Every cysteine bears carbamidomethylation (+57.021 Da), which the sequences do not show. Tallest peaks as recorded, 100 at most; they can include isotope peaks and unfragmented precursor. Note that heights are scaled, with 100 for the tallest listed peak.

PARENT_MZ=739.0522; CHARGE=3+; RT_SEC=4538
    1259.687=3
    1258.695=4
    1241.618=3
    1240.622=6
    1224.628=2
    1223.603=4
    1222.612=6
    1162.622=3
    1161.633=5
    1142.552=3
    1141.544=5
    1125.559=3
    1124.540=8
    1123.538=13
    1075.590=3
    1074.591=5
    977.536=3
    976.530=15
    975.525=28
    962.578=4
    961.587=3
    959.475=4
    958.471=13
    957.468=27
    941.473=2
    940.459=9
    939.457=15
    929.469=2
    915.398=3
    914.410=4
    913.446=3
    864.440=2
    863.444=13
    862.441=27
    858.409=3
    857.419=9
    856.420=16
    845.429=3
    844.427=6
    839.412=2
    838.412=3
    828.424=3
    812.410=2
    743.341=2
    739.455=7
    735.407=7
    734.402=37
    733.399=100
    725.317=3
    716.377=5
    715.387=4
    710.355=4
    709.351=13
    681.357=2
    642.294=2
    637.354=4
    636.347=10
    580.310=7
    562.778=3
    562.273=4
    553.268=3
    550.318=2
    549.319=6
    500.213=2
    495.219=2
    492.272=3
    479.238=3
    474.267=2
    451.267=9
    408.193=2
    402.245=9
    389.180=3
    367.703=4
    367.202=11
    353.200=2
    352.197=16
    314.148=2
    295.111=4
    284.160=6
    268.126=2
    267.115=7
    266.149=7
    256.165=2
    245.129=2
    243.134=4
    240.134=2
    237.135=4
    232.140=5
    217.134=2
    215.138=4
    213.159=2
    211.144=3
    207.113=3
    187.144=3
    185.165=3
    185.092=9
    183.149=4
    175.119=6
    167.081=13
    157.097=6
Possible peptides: {"TIHVEEFTPSVIEPSFGIGR": "very strong"}
Mods: none
Elemental formula: C101H155N25O31
Calculated mass: 2214.1321 Da
Precursor error: +1.2 ppm
Share of listed intensity explained: 86%
Bonds covered: 17 of 19
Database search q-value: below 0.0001
Order taken from the database: T1-I2, G17-I18
Explained peaks:
ion	m/z
y7	733.399
y7 isotope	734.402
y9	975.525
b8	957.468
y8	862.441
b7	856.420
b3	352.197
b8-H2O	939.457
y9 isotope	976.530
b10-H2O	1123.538
b8 isotope	958.471
y8 isotope	863.444
int PS-H2O	167.081
b6	709.351
y7^2+	367.202
y6	636.347
int PS	185.092
b4	451.267
b7 isotope	857.419
y4	402.245
b8-H2O isotope	940.459
b10-H2O isotope	1124.540
y7 2nd isotope	735.407
b5	580.310
int PSV-H2O	266.149
y1	175.119
b11-H2O	1222.612
y8-H2O	844.427
y5	549.319
b11	1240.622
int PSV	284.160
int PS-CO	157.097
b10	1141.544
y2	232.140
y10	1074.591
y11	1161.633
y7-NH3	716.377
int IE	243.134
b2	215.138
b6 isotope	710.355
b8 2nd isotope	959.475
b10-H2O^2+	562.273
y6 isotope	637.354
int HV	237.135
y7^2+ isotope	367.703
y7-H2O	715.387
b7-H2O	838.412
a7	828.424
y9 2nd isotope	977.536
b8^2+	479.238
b10 isotope	1142.552
int VI-CO	185.165
b11 isotope	1241.618
b10-H2O^2+ isotope	562.778
y8-H2O isotope	845.429
y10 isotope	1075.590
a2	187.144
int PSFG	389.180
y8 2nd isotope	864.440
b4-H2O^2+	217.134
int VI	213.159
b3 isotope	353.200
a8	929.469
int HVEE	495.219
y5 isotope	550.318
b7-H2O isotope	839.412
a6	681.357

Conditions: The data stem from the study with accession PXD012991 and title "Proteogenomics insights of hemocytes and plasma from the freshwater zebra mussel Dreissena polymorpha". Taxon: Dreissena polymorpha. Enzyme: trypsin. The experiment used Q Exactive as its mass spectrometer.